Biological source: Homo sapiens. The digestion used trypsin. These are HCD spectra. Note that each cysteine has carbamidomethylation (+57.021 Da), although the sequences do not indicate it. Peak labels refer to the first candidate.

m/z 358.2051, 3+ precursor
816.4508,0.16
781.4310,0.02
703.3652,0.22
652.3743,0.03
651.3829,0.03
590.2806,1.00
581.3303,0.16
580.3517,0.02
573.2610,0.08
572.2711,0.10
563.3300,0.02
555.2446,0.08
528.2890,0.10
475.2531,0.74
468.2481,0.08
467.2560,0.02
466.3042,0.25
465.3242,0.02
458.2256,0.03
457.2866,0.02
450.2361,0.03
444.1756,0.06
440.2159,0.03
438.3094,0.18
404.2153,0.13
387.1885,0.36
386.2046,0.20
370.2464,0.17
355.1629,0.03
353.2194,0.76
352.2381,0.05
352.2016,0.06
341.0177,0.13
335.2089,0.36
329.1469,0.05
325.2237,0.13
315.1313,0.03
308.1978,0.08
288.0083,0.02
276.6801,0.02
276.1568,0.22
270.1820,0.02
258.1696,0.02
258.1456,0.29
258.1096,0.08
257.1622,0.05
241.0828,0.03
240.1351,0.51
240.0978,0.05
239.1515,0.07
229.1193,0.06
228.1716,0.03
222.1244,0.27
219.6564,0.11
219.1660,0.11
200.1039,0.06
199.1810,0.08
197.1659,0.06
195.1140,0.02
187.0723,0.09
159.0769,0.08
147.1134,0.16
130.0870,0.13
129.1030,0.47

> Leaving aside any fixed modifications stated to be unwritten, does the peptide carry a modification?
Modifications to report: none.

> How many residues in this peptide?
9 residues in total.

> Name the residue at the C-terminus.
K, lysine.

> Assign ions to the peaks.
mz,ion
147.1134,y1
276.1568,y2
404.2153,y3
475.2531,y4
590.2806,y5
703.3652,y6
816.4508,y7
257.1622,b2
370.2464,b3
129.1030,y1-18
130.0870,y1-17
258.1456,y2-18
386.2046,y3-18
387.1885,y3-17
458.2256,y4-17
572.2711,y5-18
239.1515,b2-18
240.1351,b2-17
352.2381,b3-18
353.2194,b3-17
465.3242,b4-18
466.3042,b4-17
580.3517,b5-18
581.3303,b5-17
651.3829,b6-18
652.3743,b6-17
352.2016,parent-18(3+)
159.0769,int(DA-28)
187.0723,int(DA)
200.1039,int(AQ)
229.1193,int(ID)
240.0978,int(QE-18)
258.1096,int(QE)
315.1313,int(DAQ)
329.1469,int(AQE)
444.1756,int(DAQE)

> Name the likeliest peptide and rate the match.
QKIIDAQEK
Est. probability: 0.99
Lower-ranked matches: none found

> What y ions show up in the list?
y1, y2, y3, y4, y5, y6 and y7.

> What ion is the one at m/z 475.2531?
m/z 475.2531: y4, the last 4 residues (AQEK), charge 1+.

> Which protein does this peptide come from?
Disabled homolog 2-interacting protein (DAB2IP, Q5VWQ8), residues 1128 to 1136 (other genes whose proteins hold it: 1).